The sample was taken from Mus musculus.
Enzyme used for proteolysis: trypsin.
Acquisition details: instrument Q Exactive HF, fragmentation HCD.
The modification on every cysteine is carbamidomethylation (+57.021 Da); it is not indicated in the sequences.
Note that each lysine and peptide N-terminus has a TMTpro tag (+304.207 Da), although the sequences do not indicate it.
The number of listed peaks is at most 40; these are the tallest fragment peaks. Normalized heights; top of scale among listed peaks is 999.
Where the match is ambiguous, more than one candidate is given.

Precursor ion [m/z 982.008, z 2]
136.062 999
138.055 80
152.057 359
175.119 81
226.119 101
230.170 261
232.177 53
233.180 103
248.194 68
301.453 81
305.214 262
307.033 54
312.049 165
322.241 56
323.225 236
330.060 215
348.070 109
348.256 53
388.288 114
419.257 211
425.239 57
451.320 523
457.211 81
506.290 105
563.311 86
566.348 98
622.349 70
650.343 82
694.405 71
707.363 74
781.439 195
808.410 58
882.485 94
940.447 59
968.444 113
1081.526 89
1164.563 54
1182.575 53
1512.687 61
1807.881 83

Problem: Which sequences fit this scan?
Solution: NSGSGTCLTSQDK - 0.99

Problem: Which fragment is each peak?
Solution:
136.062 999 ?
138.055 80 ?
152.057 359 ?
175.119 81 ?
226.119 101 ?
230.170 261 ?
232.177 53 ?
233.180 103 ?
248.194 68 ?
301.453 81 ?
305.214 262 whole tag
307.033 54 ?
312.049 165 ?
322.241 56 ?
323.225 236 ?
330.060 215 ?
348.070 109 ?
348.256 53 ?
388.288 114 ?
419.257 211 b1
425.239 57 ?
451.320 523 y1
457.211 81 ?
506.290 105 b2
563.311 86 b3
566.348 98 y2
622.349 70 a4
650.343 82 b4
694.405 71 y3
707.363 74 b5
781.439 195 y4
808.410 58 b6
882.485 94 y5
940.447 59 a7
968.444 113 b7
1081.526 89 b8
1164.563 54 b9-H2O
1182.575 53 b9
1512.687 61 b12
1807.881 83 ?

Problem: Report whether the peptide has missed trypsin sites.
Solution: No, none.

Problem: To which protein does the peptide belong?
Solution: Polypeptide N-acetylgalactosaminyltransferase 6 (Galnt6, Q8C7U7), residues 591 to 603.

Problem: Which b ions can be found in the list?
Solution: b1, b2, b3, b4, b5, b6, b7, b8, b9 and b12.